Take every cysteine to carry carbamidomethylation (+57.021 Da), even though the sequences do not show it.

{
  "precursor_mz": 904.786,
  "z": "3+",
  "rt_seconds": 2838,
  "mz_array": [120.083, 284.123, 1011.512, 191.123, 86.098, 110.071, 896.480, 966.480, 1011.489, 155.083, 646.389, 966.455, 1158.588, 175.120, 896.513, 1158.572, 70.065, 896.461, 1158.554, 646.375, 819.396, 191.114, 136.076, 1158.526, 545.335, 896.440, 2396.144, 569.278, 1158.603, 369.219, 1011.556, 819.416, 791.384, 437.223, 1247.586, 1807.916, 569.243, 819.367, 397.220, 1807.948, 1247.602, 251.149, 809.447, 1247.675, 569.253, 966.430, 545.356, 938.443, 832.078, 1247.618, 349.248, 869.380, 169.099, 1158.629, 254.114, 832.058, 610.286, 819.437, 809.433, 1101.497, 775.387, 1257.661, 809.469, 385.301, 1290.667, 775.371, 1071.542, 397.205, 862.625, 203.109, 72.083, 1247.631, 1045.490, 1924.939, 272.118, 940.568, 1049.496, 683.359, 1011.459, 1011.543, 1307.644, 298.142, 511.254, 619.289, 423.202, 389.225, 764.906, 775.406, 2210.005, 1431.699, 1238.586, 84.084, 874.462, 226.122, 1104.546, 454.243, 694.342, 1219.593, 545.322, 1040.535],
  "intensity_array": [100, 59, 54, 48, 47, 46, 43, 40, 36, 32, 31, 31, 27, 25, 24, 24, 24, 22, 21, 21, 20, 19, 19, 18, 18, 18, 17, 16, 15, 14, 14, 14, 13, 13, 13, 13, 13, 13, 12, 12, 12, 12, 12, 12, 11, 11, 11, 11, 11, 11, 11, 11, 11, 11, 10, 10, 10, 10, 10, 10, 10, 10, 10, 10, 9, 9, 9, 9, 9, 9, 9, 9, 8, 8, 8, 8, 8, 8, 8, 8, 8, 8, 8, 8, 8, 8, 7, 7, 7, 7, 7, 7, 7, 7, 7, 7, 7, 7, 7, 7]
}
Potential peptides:
  AFPGEIGDLHFPSSVFDSYTGSLLR	90%
Intensity explained: 37%; Bonds covered: 11 of 24; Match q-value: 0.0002; Measured neutral mass: 2711.336 Da
Peak annotations: y(1) = 175.120, y(5) = 545.335, y(6) = 646.389, y(7) = 809.447, y(8) = 896.480, y(9) = 1011.512, y(10) = 1158.572, y(11) = 1257.661, y(13) = 1431.699, y(19)^2 = 1049.496, y(23)^2 = 1247.618, y(23)^3 = 832.078, y(23)-H2O^2 = 1238.586, PGE internal = 284.123, PGEI internal = 397.205, PGEIGD internal = 569.253, imm. P = 70.065, imm. V = 72.083, imm. L/I = 86.098, imm. H = 110.071, imm. F = 120.083, imm. Y = 136.076

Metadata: The sample derives from Streptomyces globisporus. Streptomyces isolates from the rhizosphere of wild medicinal plants are screened for novel bioactive compounds, with shotgun proteomics used to support discovery and characterization. Isolates were grown in ISP-4 broth for three days and their intracellular proteins were profiled. The protease used was trypsin. Mass spectrometer used: TripleTOF 5600.